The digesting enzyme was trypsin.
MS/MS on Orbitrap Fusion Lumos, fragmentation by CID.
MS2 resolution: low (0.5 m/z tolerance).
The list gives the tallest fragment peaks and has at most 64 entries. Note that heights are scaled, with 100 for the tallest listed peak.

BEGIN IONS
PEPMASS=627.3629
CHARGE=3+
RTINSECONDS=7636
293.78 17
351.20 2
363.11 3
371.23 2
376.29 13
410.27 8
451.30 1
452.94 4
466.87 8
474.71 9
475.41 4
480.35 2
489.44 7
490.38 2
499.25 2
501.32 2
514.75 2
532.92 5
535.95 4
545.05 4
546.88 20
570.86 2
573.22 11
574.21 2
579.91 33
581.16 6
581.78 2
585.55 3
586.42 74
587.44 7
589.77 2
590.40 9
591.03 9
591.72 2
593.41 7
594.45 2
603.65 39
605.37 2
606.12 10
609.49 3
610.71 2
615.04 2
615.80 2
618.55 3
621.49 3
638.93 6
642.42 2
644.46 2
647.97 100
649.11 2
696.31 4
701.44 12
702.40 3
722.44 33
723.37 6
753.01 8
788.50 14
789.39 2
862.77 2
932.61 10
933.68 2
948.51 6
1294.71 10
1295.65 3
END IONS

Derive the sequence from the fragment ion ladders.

From precursor m/z 627.3629 and charge 3+, the neutral mass comes to 1879.067 Da.

Here is the y series, read from the C-terminus and starting from water plus a proton (19.018):
y1 376.29: +357.27 = K(+229.16)
y2 489.44: +113.15 = L/I
y3 586.42: +96.98 = P
y4 701.44: +115.02 = D
y5 788.50: +87.06 = S
y6 948.51: +160.01 = C(+57.02)
Going from the last y ion to the whole peptide (MH+): 931.56 = an unresolved gap

From the N-terminus, the b series, with one proton (1.007) as its origin:
b2 480.35: +479.34 = maybe H + L/I, or S + Y, after taking off the terminal +229.16; order not shown
b3 593.41: +113.06 = L/I
b4 722.44: +129.03 = E
b6 932.61: +210.17 = maybe L/I + P; order not shown
b(n) 1294.71: +362.10 = an unresolved gap
From the final b ion to the whole peptide (MH+ minus water): 567.35 = an unresolved gap

Reading, N- to C-terminus: <479.34>LE<210.17>C(cam)SDPLK(tmt) (unresolved stretches are given as masses). Each L may be isoleucine.

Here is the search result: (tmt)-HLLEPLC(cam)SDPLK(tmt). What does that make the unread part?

(tmt)-HL accounts for the 479.34 gap (calc. 479.306).
PL accounts for the 210.17 gap (calc. 210.137).
Its calculated mass is 1879.064 Da, and the precursor gives 1879.067.

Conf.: 0.99
Annotated peaks:
| m/z | ion |
|---|---|
| 293.78 | y3 2+ |
| 376.29 | y1 |
| 410.27 | b5 2+ |
| 466.87 | b6 2+ |
| 474.71 | y6 2+ |
| 480.35 | b2 |
| 489.44 | y2 |
| 490.38 | y2 isotope |
| 546.88 | b7 2+ |
| 579.91 | y8 2+ |
| 586.42 | y3 |
| 587.44 | y3 isotope |
| 590.40 | b8 2+ |
| 593.41 | b3 |
| 594.45 | b3 isotope |
| 638.93 | b9-H2O 2+ |
| 647.97 | b9 2+ |
| 696.31 | b10 2+ |
| 701.44 | y4 |
| 702.40 | y4 isotope |
| 722.44 | b4 |
| 723.37 | b4 isotope |
| 753.01 | b11 2+ |
| 788.50 | y5 |
| 789.39 | y5 isotope |
| 932.61 | b6 |
| 933.68 | b6 isotope |
| 948.51 | y6 |
| 1294.71 | b9 |
| 1295.65 | b9 isotope |